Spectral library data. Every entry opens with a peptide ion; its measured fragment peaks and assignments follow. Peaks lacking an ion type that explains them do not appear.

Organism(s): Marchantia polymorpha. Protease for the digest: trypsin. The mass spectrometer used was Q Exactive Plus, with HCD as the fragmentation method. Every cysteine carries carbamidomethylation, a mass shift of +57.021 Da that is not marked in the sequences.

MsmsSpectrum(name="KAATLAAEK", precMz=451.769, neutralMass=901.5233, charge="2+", mz=np.array([101.108, 102.055, 115.087, 129.102, 130.086, 143.082, 147.113, 173.092, 182.129, 183.113, 200.139, 215.139, 226.118, 244.129, 254.150, 258.144, 268.166, 271.176, 272.123, 276.154, 286.176, 347.192, 354.212, 357.212, 418.229, 442.763, 443.255, 485.307, 528.351, 531.313, 556.344, 609.371, 627.381, 632.361, 685.385, 703.397, 738.416, 739.399, 756.426, 774.434]), intensity=np.array([7, 7, 2, 100, 14, 2, 27, 1, 3, 11, 7, 1, 3, 3, 3, 9, 2, 4, 2, 8, 2, 12, 2, 7, 9, 5, 41, 4, 1, 8, 5, 1, 6, 13, 2, 47, 2, 2, 10, 63]), assignment=["a1", "imm E", "AA-CO internal", "y1-H2O", "y1-NH3", "AA internal", "y1", "AT internal", "b2-H2O", "b2-NH3", "b2", "TL internal", "AAT-H2O internal", "AAT internal", "b3-NH3", "y2-H2O", "ATL-H2O internal", "b3", "AAE internal", "y2", "ATL internal", "y3", "b4-H2O", "AATL internal", "y4", "precursor-H2O++", "precursor-NH3++", "b5", "a6", "y5", "b6", "b7-H2O", "b7", "y6", "y7-H2O", "y7", "b8-H2O", "b8-NH3", "b8", "y8"])
Confidence: 99%

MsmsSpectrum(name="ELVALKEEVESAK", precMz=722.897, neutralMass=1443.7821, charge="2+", mz=np.array([101.107, 129.102, 130.086, 147.112, 171.112, 215.139, 218.150, 225.123, 243.133, 305.180, 324.193, 342.200, 413.237, 552.296, 601.834, 662.334, 713.889, 791.373, 919.470, 1032.547, 1103.598, 1202.655]), intensity=np.array([14, 83, 29, 54, 19, 63, 13, 16, 84, 17, 22, 31, 44, 40, 66, 18, 100, 42, 81, 51, 72, 35]), assignment=["imm K", "y1-H2O", "y1-NH3", "y1", "VA internal", "a2", "y2", "b2-H2O", "b2", "y3", "b3-H2O", "b3", "b4", "y10++", "y11++", "y6", "precursor-H2O++", "y7", "y8", "y9", "y10", "y11"])
Confidence: 99%